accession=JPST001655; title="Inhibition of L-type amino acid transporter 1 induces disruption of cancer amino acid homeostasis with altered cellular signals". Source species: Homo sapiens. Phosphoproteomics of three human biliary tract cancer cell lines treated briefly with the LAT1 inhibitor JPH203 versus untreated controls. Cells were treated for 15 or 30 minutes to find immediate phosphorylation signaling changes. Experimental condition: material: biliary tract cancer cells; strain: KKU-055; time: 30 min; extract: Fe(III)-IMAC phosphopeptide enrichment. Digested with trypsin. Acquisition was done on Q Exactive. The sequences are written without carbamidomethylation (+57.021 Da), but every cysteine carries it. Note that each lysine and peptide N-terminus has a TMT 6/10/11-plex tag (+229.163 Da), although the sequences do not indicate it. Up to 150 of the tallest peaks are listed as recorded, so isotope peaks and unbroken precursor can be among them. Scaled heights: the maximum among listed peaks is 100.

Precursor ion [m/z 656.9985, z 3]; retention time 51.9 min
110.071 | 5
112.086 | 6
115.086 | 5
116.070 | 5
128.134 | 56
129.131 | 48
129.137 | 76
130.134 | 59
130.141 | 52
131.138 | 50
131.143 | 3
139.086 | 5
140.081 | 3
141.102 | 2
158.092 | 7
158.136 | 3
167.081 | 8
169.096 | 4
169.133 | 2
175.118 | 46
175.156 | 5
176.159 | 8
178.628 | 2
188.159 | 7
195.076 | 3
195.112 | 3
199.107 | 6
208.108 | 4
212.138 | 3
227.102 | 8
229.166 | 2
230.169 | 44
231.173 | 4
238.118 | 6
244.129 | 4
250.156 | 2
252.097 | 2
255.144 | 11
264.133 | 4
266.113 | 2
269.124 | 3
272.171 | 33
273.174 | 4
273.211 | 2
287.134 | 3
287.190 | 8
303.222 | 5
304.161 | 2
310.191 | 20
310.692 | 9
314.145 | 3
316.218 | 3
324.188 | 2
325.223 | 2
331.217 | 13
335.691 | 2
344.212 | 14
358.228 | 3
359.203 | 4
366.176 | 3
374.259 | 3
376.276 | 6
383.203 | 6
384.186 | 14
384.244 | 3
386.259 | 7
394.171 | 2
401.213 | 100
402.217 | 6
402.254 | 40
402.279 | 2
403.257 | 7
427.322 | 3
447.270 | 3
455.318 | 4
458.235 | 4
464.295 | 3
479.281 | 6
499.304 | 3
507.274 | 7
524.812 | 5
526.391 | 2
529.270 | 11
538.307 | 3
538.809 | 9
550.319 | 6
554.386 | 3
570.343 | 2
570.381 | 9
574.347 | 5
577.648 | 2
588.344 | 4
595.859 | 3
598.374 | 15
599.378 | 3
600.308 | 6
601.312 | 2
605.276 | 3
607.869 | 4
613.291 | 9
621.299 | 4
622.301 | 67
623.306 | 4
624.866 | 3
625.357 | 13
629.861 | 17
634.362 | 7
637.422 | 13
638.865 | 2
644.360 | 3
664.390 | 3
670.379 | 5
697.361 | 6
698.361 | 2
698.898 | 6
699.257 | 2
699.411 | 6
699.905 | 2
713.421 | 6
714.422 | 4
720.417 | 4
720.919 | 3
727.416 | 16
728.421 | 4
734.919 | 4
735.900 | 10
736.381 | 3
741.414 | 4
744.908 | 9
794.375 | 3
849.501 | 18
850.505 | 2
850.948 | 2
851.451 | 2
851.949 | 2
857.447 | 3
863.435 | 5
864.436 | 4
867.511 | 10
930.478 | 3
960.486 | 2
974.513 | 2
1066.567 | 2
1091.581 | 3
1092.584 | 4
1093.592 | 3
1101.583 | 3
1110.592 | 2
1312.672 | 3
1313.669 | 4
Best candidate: NYDPKVT[Phospho]PDPER (confident, 99%)
Calculated mass: 1967.9760 Da
Error: -1.2 ppm
From protein: Signal recognition particle subunit SRP72 (SRP72, O76094)
Location: 565-576
Organism: Homo sapiens
Measured neutral mass: 1967.974 Da
Stretches of unproven order: P4-K5, P8-D9
Identified fragments: 112.09 = imm R-NH3; 128.13 = tag reporter; 129.13 = tag reporter; 129.14 = tag reporter; 130.13 = tag reporter; 130.14 = tag reporter; 131.14 = tag reporter; 131.14 = tag reporter; 158.09 = y(1)-NH3; 175.12 = y(1); 230.17 = cleaved tag; 231.17 = cleaved tag iso1; 287.13 = y(2)-NH3; 304.16 = y(2); 316.22 = a(1); 344.21 = b(1); 383.20 = y(3)-H2O; 384.19 = y(3)-NH3; 401.21 = y(3); 402.22 = y(3) iso1; 479.28 = a(2); 507.27 = b(2); 538.81 = b(5)²⁺; 554.39 = internal PKV; 570.34 = internal DPK; 588.34 = b(6)²⁺; 605.28 = b(3)-NH3; 613.29 = y(5); 622.30 = b(3); 623.31 = b(3) iso1; 625.36 = y(9)-H3PO4²⁺; 629.86 = b(7)-H3PO4²⁺; 735.90 = b(9)-H3PO4²⁺